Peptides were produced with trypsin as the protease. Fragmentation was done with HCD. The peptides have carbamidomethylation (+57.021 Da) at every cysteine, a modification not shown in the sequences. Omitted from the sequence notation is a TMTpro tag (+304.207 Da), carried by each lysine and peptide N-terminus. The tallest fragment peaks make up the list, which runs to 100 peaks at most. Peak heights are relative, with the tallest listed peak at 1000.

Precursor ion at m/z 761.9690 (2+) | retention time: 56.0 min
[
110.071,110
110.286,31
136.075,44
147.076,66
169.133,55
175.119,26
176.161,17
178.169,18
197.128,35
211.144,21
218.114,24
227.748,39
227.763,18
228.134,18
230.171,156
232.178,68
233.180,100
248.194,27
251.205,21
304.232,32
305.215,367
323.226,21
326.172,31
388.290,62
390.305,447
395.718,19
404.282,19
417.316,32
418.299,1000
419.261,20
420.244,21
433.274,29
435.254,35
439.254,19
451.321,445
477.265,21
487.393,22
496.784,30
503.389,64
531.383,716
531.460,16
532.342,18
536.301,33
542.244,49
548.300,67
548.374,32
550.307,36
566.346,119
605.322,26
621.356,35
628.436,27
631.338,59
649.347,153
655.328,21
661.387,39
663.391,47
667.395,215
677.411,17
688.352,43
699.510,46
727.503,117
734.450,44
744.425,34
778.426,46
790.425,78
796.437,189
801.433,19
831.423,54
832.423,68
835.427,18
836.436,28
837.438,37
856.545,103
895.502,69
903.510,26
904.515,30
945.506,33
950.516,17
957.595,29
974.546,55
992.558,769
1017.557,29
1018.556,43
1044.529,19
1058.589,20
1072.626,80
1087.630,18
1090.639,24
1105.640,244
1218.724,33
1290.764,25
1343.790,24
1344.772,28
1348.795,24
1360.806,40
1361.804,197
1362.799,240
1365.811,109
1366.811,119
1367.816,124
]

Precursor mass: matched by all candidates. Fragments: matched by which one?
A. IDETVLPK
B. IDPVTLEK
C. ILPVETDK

Option C. Per candidate, the matched b and y ions number 5 for A, 4 for B and 15 for C.

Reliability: 0.99
Identified fragments: {"PV-CO internal": 169.133, "PV internal": 197.128, "LP internal": 211.144, "cleaved tag": 305.215, "PVE internal": 326.172, "a1": 390.305, "b1": 418.299, "y5-H2O 2+": 439.254, "y1": 451.321, "y6 2+": 496.784, "a2": 503.389, "b2": 531.383, "PVETD internal": 542.244, "y2": 566.346, "b3": 628.436, "y3": 667.395, "a4": 699.510, "b4": 727.503, "y4-H2O": 778.426, "y4": 796.437, "b5": 856.545, "y5": 895.502, "b6": 957.595, "y6-H2O": 974.546, "y6": 992.558, "b7": 1072.626, "y7-H2O": 1087.630, "y7": 1105.640}